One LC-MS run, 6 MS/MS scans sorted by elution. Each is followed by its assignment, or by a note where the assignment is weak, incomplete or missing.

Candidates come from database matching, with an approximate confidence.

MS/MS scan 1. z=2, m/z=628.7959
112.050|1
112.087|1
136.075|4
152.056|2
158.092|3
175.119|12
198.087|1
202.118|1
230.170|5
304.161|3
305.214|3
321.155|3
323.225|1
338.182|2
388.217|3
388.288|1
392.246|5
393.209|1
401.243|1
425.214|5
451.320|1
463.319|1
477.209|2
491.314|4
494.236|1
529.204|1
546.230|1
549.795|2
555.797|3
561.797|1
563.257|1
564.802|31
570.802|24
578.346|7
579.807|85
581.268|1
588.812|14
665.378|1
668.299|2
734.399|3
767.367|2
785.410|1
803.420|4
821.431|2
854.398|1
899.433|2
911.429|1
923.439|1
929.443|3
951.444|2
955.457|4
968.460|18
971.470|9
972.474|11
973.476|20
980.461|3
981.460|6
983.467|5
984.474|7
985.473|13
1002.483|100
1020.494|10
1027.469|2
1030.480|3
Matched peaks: 175.12 -> y1+ +R | 338.18 -> y2+ +Y | 425.21 -> y3+ +S | 392.25 -> b1+ +[TMTpro]-S | 491.31 -> b2+ +V | 578.35 -> b3+ +S | 665.38 -> b4+ +S | 158.09 -> y1-NH3+ | 321.16 -> y2-NH3+ | 494.24 -> y4-H3PO4+ | 581.27 -> y5-H3PO4+ | 668.30 -> y6-H3PO4+ | 767.37 -> y7-H3PO4+ | 734.40 -> b5-H3PO4+ | 821.43 -> b6-H3PO4+ | 463.32 -> a2+ | 579.81 -> p-H3PO4++ | 112.09 -> imm R-NH3 | 136.08 -> imm Y | 305.21 -> cleaved tag
Suggested sequence: [TMTpro]-SVSSS[Phospho]SYR, fairly high
PTMs: a TMTpro tag on the N-terminus and phosphorylation on S5
Precursor error: +0.2 ppm
Cleavages seen: 7 of 7
Residues the ladder does not order: none

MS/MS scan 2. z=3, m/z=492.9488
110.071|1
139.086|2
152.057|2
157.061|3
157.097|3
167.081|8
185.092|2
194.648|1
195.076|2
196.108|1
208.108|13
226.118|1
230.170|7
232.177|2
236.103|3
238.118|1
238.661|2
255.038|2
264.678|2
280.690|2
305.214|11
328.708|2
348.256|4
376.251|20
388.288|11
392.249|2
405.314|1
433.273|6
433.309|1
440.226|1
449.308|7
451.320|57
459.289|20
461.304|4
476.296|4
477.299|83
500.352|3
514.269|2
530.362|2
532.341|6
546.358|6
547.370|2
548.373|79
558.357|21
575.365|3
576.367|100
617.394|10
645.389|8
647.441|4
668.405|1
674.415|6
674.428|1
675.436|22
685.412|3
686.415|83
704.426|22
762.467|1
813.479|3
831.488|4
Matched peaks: 451.32 -> y1+ +K[TMTpro] | 548.37 -> y2+ +P | 376.25 -> b1+ +[TMTpro]-A | 477.30 -> b2+ +T | 576.37 -> b3+ +V | 675.44 -> b4+ +V | 762.47 -> b5+ +S | 433.31 -> y1-H2O+ | 530.36 -> y2-H2O+ | 617.39 -> y3-H3PO4+ | 704.43 -> y4-H3PO4+ | 459.29 -> b2-H2O+ | 558.36 -> b3-H2O+ | 831.49 -> b6-H3PO4+ | 348.26 -> a1+ | 449.31 -> a2+ | 647.44 -> a4+ | 255.04 -> int(SS[Phospho]) | 305.21 -> cleaved tag
Suggested sequence: [TMTpro]-ATVVSS[Phospho]PK[TMTpro], high
PTMs: a TMTpro tag on the N-terminus, phosphorylation on S6 and a TMTpro tag on K8
Precursor error: -0.0 ppm
Cleavages seen: 7 of 7
Residues the ladder does not order: none

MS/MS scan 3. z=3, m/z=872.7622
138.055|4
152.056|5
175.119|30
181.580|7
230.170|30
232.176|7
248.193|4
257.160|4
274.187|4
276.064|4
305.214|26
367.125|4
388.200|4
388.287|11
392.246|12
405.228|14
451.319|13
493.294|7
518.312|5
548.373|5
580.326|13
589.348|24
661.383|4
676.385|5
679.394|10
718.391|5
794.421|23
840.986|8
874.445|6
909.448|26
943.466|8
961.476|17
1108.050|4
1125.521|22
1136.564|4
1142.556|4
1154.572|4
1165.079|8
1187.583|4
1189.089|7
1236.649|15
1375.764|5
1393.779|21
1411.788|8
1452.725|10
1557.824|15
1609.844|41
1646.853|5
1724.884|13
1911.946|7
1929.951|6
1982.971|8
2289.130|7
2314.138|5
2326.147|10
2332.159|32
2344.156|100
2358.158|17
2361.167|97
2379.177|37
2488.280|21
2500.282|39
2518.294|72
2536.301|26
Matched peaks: 175.12 -> y1+ +R | 274.19 -> y2+ +V | 405.23 -> y3+ +M | 518.31 -> y4+ +I | 589.35 -> y5+ +A | 718.39 -> y6+ +E | 392.25 -> b1+ +[TMTpro]-S | 493.29 -> b2+ +T | 580.33 -> b3+ +S | 679.39 -> b4+ +V | 794.42 -> b5+ +D | 909.45 -> b6+ +D | 1125.52 -> b8+ +TD | 1557.82 -> b9+ +K[TMTpro] | 257.16 -> y2-NH3+ | 388.20 -> y3-NH3+ | 874.45 -> y8-H3PO4+ | 961.48 -> y9-H3PO4+ | 1393.78 -> y10-H3PO4+ | 1609.84 -> y12-H3PO4+ | 1724.88 -> y13-H3PO4+ | 661.38 -> b4-H2O+ | 1929.95 -> b13-H3PO4+ | 305.21 -> cleaved tag
Suggested sequence: [TMTpro]-STSVDDTDK[TMTpro]SSS[Phospho]EAIMVR, low or [TMTpro]-STSVDDTDK[TMTpro]SS[Phospho]SEAIMVR, low
The fragments leave the site open.

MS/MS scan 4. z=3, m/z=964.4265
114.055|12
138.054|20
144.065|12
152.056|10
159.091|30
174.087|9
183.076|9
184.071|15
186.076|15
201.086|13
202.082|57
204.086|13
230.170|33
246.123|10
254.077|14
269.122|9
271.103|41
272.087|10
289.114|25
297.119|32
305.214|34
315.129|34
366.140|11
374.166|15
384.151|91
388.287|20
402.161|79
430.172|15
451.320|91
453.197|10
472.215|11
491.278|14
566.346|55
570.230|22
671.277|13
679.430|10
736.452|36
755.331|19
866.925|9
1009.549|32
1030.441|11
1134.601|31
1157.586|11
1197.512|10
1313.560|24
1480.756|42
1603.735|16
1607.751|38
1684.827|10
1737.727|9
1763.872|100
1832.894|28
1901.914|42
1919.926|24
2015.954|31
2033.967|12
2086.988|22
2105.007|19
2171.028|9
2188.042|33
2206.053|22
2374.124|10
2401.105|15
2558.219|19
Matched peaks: 451.32 -> y1+ +K[TMTpro] | 566.35 -> y2+ +D | 679.43 -> y3+ +L | 736.45 -> y4+ +G | 1009.55 -> y7+ +GSE | 1480.76 -> y11+ | 1763.87 -> y14+ +PGE | 114.06 -> b1+ +[Acetyl]-A | 201.09 -> b2+ +S | 315.13 -> b3+ +N | 402.16 -> b4+ +S | 1832.89 -> y15-H3PO4+ | 1919.93 -> y16-H3PO4+ | 2033.97 -> y17-H3PO4+ | 2105.01 -> y18-H3PO4+ | 2206.05 -> y19-H3PO4+ | 183.08 -> b2-H2O+ | 297.12 -> b3-H2O+ | 384.15 -> b4-H2O+ | 570.23 -> b5-H2O+ | 671.28 -> b6-H2O+ | 374.17 -> a4+ | 174.09 -> int(SN-CO) | 184.07 -> int(SN-H2O) | 202.08 -> int(SN) | 271.10 -> int(SNS-H2O) | 289.11 -> int(SNS) | 472.22 -> int(ARED) | 159.09 -> imm W | 305.21 -> cleaved tag
Suggested sequence: [Acetyl]-ASNSWTANSS[Phospho]PGEAREDGSEGLDK[TMTpro], medium or [Acetyl]-ASNSWTANS[Phospho]SPGEAREDGSEGLDK[TMTpro], very low
The fragments leave the site open.

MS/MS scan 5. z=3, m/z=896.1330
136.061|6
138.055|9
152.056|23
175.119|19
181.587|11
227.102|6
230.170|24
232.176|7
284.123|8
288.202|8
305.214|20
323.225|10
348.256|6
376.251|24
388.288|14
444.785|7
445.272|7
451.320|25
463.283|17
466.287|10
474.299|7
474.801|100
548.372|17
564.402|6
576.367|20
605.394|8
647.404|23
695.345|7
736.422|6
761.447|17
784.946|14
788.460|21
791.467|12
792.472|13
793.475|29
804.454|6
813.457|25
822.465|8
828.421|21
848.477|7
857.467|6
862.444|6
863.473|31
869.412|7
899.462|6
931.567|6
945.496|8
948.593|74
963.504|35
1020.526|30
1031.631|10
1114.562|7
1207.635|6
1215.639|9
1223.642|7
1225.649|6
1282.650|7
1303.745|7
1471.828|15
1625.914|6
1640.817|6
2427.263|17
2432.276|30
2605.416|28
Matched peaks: 175.12 -> y1+ +R | 948.59 -> y5+ | 474.80 -> y5++ | 862.44 -> y13++ | 376.25 -> b1+ +[TMTpro]-A | 463.28 -> b2+ +S | 576.37 -> b3+ +I | 647.40 -> b4+ +A | 761.45 -> b5+ +N | 848.48 -> b6+ +S | 963.50 -> b7+ +D | 1020.53 -> b8+ +G | 931.57 -> y5-NH3+ | 466.29 -> y5-NH3++ | 1031.63 -> y6-H3PO4+ | 1303.75 -> y9-H3PO4+ | 1471.83 -> y11-H3PO4+ | 736.42 -> y11-H3PO4++ | 784.95 -> y12-H3PO4++ | 1625.91 -> y13-H3PO4+ | 813.46 -> y13-H3PO4++ | 445.27 -> b2-H2O+ | 945.50 -> b7-H2O+ | 1640.82 -> b15-H3PO4+ | 348.26 -> a1+ | 548.37 -> a3+ | 863.47 -> p-H3PO4+++ | 305.21 -> cleaved tag
Suggested sequence: [TMTpro]-ASIANSDGPPAGSQT[Phospho]PPFK[TMTpro]R, fairly high
PTMs: a TMTpro tag on the N-terminus, phosphorylation on T15 and a TMTpro tag on K19
Precursor error: -0.0 ppm
Cleavages seen: 10 of 19
Residues the ladder does not order: P9-T15, P16-K19

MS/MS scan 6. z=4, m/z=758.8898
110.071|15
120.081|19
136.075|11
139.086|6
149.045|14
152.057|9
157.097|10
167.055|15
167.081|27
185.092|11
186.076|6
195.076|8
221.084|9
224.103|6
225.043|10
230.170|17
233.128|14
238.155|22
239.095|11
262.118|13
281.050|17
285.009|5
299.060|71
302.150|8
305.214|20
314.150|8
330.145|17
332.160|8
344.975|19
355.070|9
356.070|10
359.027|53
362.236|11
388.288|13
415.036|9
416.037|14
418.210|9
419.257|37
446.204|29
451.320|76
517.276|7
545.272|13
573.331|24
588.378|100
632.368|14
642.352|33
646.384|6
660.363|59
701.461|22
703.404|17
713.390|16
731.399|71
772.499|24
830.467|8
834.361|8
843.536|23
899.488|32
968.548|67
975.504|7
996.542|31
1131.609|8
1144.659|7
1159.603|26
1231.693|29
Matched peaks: 451.32 -> y1+ +K[TMTpro] | 588.38 -> y2+ +H | 701.46 -> y3+ +L | 772.50 -> y4+ +A | 843.54 -> y5+ +A | 1144.66 -> y8+ +SDV | 1231.69 -> y9+ +S | 362.24 -> b1+ +[TMTpro]-G | 419.26 -> b2+ +G | 573.33 -> b4+ +PG | 660.36 -> b5+ +S | 731.40 -> b6+ +A | 830.47 -> b7+ +V | 642.35 -> b5-H2O+ | 713.39 -> b6-H2O+ | 899.49 -> b8-H3PO4+ | 996.54 -> b9-H3PO4+ | 1159.60 -> b10-H3PO4+ | 632.37 -> a5+ | 703.40 -> a6+ | 157.10 -> int(PS-CO) | 167.08 -> int(PS-H2O) | 185.09 -> int(PS) | 262.12 -> int(FN) | 314.15 -> int(PSF-H2O) | 332.16 -> int(PSF) | 446.20 -> int(PSFN) | 545.27 -> int(PSFNV) | 110.07 -> imm H | 120.08 -> imm F | 136.08 -> imm Y | 305.21 -> cleaved tag
Suggested sequence: [TMTpro]-GGPGSAVS[Phospho]PYPSFNVSSDVAALHK[TMTpro], high
PTMs: a TMTpro tag on the N-terminus, phosphorylation on S8 and a TMTpro tag on K24
Precursor error: -0.0 ppm
Cleavages seen: 13 of 23
Residues the ladder does not order: P3-G4, S8-V15, S17-V19

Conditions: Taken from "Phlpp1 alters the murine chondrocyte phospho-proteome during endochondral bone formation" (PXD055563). Species: Mus musculus. Experimental condition: material: chondrocytes; extract: phosphopeptide enriched (Fe-NTA); fraction: 02. The digesting enzyme was trypsin. The mass spectrometer was Orbitrap Fusion Lumos.